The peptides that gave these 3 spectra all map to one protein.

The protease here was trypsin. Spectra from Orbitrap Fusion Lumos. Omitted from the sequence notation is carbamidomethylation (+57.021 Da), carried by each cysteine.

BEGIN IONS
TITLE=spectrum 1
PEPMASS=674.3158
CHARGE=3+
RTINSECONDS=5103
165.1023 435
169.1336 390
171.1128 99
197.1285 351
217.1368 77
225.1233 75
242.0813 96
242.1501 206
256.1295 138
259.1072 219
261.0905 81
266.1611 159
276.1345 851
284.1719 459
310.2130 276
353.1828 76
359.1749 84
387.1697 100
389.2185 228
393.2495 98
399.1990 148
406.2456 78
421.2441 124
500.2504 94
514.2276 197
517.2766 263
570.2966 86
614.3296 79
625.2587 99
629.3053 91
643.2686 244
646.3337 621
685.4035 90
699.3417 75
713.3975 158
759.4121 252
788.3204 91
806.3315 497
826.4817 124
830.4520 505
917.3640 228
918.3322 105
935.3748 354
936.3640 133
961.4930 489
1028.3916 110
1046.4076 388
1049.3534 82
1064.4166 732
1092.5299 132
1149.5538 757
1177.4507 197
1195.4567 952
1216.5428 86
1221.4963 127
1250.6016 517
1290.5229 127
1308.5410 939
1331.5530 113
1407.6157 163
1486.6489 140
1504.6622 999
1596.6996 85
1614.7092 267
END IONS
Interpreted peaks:
mz,ion
169.1336,int(PV-28)
197.1285,int(PV)
242.1501,int(QL)
259.1072,b2-17
261.0905,int(ME)
266.1611,y2-18
276.1345,b2
284.1719,y2
310.2130,int(PVL)
389.2185,b3
399.1990,y3
500.2504,b4-17
514.2276,y4
517.2766,b4
570.2966,int(PVLME)
614.3296,b5
625.2587,y5-18
643.2686,y5
685.4035,a6
699.3417,int(PVLMEE)
713.3975,b6
788.3204,y6-18
806.3315,y6
826.4817,b7
917.3640,y7-18
935.3748,y7
1046.4076,y8-18
1064.4166,y8
1177.4507,y9-18
1195.4567,y9
1290.5229,y10-18
1308.5410,y10
1407.6157,y11
1486.6489,y12-18
1504.6622,y12
1614.7092,y13-18
Candidates, best first:
1) FQLQPVLMEEYEDDHK, near certain

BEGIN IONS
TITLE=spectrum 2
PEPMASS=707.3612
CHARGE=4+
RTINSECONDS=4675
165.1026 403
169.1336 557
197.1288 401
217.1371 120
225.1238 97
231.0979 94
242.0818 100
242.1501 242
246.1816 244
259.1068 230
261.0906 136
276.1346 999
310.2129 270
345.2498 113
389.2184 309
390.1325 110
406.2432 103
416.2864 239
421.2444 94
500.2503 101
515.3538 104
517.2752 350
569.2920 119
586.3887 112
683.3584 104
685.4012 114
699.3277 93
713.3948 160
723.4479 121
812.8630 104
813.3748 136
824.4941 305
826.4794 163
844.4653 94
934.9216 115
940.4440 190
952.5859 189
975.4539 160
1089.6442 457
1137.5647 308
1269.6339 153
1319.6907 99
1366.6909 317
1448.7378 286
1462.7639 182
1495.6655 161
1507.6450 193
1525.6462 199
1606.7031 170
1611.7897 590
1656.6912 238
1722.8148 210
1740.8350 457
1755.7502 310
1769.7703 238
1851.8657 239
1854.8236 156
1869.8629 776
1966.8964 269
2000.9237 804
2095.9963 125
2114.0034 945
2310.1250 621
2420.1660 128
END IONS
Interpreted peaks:
mz,ion
169.1336,int(PV-28)
197.1288,int(PV)
242.1501,int(QL)
246.1816,y2
259.1068,b2-17
261.0906,int(ME)
276.1346,b2
310.2129,int(PVL)
345.2498,y3
389.2184,b3
390.1325,int(MEE)
416.2864,y4
500.2503,b4-17
515.3538,y5
517.2752,b4
586.3887,y6
685.4012,a6
713.3948,b6
723.4479,y7
824.4941,y8
826.4794,b7
952.5859,y9
1089.6442,y10
1319.6907,y12
1448.7378,y13
1611.7897,y14
1722.8148,y15-18
1740.8350,y15
1851.8657,y16-18
1869.8629,y16
2000.9237,y17
2095.9963,y18-18
2114.0034,y18
2310.1250,y20
2420.1660,y21-18
Candidates, best first:
1) FQLQPVLMEEYEDDHKTHAVAVVK, near certain

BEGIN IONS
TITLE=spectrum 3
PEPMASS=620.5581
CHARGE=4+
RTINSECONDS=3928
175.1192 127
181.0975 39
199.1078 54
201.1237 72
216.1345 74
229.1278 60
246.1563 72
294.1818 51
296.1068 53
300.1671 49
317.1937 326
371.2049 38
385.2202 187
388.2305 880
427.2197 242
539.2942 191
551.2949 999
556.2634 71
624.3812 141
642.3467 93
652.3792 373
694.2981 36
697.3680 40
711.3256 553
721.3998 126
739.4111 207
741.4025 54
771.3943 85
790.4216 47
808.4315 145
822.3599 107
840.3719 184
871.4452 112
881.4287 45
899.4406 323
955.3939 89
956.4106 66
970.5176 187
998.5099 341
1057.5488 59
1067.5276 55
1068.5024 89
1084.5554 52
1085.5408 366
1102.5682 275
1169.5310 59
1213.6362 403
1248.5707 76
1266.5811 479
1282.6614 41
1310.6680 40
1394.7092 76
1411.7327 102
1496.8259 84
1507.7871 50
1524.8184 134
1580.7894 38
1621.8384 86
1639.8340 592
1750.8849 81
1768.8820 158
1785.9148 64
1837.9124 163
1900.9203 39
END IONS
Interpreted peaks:
mz,ion
175.1192,y1
181.0975,int(PT-18)
199.1078,int(PT)
201.1237,a2
216.1345,int(SK)
229.1278,y2-17
246.1563,y2
300.1671,y3-17
317.1937,y3
371.2049,y4-17
385.2202,b3
388.2305,y4
427.2197,int(PTLD)
539.2942,b5
551.2949,y5
556.2634,int(PTLDE)
624.3812,a6
652.3792,b6
694.2981,y6-17
697.3680,b13-18^2+
711.3256,y6
721.3998,b7-18
739.4111,b7
822.3599,y7-18
840.3719,y7
871.4452,a8
881.4287,b8-18
899.4406,b8
955.3939,y8
970.5176,a9
998.5099,b9
1057.5488,a10
1067.5276,b10-18
1085.5408,b10
1169.5310,y10
1213.6362,b11
1248.5707,y11-18
1266.5811,y11
1394.7092,b13-17
1411.7327,b13
1496.8259,a14
1507.7871,b14-17
1524.8184,b14
1580.7894,y14
1621.8384,b15-18
1750.8849,b16-18
1768.8820,b16
Candidates, best first:
1) DIRPGISCVSKPTLDECYAAAR, near certain

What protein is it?
Transferrin-like domain-containing protein (g.39931, A0A1B6EM23, Cuerna arida).

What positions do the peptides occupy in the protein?
DIRPGISCVSKPTLDECYAAAR (22-43), FQLQPVLMEEYEDDHK (64-79), FQLQPVLMEEYEDDHKTHAVAVVK (64-87).

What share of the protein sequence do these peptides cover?
The peptides cover 46 of the 295 residues, i.e. 16%.